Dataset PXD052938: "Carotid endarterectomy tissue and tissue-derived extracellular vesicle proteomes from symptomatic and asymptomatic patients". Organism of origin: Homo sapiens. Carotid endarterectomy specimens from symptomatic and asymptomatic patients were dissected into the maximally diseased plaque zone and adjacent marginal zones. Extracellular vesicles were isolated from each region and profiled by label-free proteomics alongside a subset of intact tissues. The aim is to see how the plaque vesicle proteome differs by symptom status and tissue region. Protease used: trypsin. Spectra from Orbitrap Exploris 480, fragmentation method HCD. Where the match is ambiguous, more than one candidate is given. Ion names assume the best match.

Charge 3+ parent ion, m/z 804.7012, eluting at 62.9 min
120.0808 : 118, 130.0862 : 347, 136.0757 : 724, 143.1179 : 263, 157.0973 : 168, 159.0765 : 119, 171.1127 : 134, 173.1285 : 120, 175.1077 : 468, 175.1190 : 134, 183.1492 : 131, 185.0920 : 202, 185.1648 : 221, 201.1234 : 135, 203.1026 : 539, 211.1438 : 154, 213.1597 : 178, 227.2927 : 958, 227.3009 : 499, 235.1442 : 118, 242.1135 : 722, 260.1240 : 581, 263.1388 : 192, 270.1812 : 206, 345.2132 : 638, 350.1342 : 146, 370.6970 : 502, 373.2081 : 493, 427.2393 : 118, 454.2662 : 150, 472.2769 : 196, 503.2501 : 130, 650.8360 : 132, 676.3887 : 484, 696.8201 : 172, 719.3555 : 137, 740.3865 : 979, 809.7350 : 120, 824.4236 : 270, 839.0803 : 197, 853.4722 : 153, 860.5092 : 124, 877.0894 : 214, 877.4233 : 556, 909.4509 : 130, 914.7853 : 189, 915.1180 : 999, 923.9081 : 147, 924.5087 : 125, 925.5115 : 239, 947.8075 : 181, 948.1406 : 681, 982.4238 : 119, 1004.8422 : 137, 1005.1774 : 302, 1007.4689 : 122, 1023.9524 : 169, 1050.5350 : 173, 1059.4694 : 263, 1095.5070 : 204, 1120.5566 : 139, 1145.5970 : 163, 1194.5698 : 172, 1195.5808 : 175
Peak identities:
mz,ion
120.0808,Imm-F
136.0757,Imm-Y
696.8201,b12²⁺
923.9081,b16²⁺
1023.9524,b18²⁺
1059.4694,b19²⁺
Top candidate: YRGSIHDFPGFDPNQDAEALY (60%)